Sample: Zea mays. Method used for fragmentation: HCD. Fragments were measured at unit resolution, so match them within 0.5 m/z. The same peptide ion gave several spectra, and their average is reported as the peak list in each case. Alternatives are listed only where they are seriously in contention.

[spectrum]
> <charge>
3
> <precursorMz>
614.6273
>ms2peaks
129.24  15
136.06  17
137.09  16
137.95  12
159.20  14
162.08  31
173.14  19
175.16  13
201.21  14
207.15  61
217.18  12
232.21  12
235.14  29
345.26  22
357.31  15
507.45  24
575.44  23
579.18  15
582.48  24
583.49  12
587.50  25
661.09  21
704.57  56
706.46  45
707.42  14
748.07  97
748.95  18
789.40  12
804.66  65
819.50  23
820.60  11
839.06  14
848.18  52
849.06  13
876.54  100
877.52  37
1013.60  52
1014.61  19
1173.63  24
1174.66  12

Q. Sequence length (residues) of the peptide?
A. Its length is 16 residues.

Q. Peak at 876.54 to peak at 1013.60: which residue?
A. Observed 137.06, residue mass 137.06, matched to histidine (H).

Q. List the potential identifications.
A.
1. FSLSSFC[+57.0215]HGIMTEIGR | near certain

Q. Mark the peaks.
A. 173.14 (y3++), 175.16 (y1), 207.15 (a2), 217.18 (b2-H2O), 232.21 (y2), 235.14 (b2), 345.26 (y3), 507.45 (y9++), 575.44 (y5), 587.50 (y10++), 661.09 (y11++), 704.57 (y12++), 706.46 (y6), 707.42 (y6 13C), 748.07 (y13++), 804.66 (y14++), 819.50 (y7), 820.60 (y7 13C), 839.06 (y15-H2O++), 848.18 (y15++), 876.54 (y8), 877.52 (y8 13C), 1013.60 (y9), 1014.61 (y9 13C), 1173.63 (y10), 1174.66 (y10 13C)

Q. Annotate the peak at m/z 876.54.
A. Identity of m/z 876.54: y8 - the last 8 residues (GIMTEIGR), charge 1+.